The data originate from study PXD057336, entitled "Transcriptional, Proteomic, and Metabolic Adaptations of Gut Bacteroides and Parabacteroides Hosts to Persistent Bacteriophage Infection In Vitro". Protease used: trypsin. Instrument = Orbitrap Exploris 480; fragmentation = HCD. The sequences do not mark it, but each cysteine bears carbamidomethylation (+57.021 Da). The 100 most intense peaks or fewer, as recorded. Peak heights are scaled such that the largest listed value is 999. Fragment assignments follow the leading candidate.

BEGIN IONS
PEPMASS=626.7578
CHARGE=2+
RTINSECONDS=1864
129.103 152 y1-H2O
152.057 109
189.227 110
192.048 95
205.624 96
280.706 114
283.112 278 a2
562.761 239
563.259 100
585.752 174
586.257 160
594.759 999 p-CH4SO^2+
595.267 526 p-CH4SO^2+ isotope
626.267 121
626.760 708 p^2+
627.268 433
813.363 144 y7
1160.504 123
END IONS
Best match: M[Oxidation]YETHHGM[Oxidation]SK
Estimated confidence: tentative, 60%
Observed mass: 1251.501 Da